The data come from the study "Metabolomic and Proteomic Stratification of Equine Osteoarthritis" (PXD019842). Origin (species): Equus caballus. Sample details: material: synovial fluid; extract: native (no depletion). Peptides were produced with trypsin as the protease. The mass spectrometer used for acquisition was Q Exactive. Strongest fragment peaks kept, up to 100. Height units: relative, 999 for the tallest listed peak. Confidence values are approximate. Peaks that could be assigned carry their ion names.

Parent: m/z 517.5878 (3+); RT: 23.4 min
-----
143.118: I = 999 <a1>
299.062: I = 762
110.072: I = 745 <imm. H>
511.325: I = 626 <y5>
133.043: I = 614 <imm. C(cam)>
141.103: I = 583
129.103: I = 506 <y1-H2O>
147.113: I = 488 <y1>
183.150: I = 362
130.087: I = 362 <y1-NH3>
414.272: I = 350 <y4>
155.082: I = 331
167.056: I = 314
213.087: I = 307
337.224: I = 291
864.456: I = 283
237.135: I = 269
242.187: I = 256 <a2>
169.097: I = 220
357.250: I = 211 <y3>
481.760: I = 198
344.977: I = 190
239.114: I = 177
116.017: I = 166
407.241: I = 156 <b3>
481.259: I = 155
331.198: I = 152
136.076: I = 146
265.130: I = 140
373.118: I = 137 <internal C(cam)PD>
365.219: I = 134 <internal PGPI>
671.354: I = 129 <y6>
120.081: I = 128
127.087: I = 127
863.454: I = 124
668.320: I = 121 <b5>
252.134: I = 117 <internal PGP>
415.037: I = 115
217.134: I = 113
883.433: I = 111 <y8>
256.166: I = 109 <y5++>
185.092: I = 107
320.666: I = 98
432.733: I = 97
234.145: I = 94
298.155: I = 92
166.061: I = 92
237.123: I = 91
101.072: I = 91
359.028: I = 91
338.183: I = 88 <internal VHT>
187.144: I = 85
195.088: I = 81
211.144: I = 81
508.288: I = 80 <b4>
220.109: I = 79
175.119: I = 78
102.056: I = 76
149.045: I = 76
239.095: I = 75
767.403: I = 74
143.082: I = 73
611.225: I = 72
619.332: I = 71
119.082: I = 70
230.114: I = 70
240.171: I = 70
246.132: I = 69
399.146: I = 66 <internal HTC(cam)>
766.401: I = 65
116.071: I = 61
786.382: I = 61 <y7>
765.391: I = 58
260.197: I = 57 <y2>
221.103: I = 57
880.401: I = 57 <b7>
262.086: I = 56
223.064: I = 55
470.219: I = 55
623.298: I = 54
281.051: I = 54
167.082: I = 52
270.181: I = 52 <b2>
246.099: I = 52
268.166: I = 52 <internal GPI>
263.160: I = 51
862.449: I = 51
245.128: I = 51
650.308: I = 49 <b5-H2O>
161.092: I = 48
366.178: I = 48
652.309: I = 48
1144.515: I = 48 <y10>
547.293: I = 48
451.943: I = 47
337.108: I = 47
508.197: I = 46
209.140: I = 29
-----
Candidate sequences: {"(cam)-IVHTC(cam)PDC(cam)PGPIK": "65%", "IVH(cam)TC(cam)PDC(cam)PGPIK": "10%"}
Measured neutral mass: 1549.742 Da